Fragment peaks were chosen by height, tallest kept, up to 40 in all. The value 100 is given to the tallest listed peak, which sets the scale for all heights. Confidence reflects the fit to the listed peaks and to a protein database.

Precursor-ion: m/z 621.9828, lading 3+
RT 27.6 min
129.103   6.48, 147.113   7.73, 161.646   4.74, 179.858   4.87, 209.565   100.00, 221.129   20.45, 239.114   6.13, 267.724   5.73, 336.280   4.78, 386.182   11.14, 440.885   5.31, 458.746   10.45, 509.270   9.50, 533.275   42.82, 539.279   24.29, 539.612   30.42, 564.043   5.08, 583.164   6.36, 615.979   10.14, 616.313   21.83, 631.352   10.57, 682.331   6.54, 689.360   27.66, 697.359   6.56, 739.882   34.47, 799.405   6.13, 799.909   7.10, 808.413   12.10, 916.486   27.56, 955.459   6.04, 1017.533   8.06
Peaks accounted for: 147.113 y1 +K, 631.352 y5, 916.486 y8 +GEV, 458.746 y8²⁺, 1017.533 y9 +T, 509.270 y9²⁺, 689.360 y13²⁺, 739.882 y14²⁺ +T, 808.413 y15²⁺ +H, 539.279 y15³⁺, 386.182 b3 +TFH, 129.103 y1-H2O, 799.405 y15-H2O²⁺, 682.331 b7-H2O, 221.129 a2, 615.979 precursor-H2O³⁺, 616.313 precursor-NH3³⁺, 239.114 internal HT, 539.612 y15³⁺+i, 799.909 y15-H2O²⁺+i
Peptide: TFHTGGVFTGEVARQEK
Posterior probability: 0.90
Alternative assignments: n/a
Modified residues: none
Matched intensity: 61%
Source protein: DNA-directed RNA polymerase subunit beta' (rpoC2, P73334)

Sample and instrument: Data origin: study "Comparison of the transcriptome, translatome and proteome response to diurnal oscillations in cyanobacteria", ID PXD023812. Derived from Synechocystis sp. PCC 6803 substr. GT-I. Bead-beating lysis in 8 M urea/TEAB, DTT/CAA reduction-alkylation, Lys-C then trypsin digestion, C18 Sep-Pak cleanup; nanoLC on 50 cm C18 column, 90 min gradient, Q Exactive HF data-dependent Top 8 acquisition. Sample conditions: strain: PCC 6803 substrain GT-I; material: cells; medium: BG-11; setting: turbidostat photobioreactor, artificial day-night light regime, 7% CO2. Protease used: trypsin. Fragmentation was carried out by HCD, with Q Exactive HF as the instrument.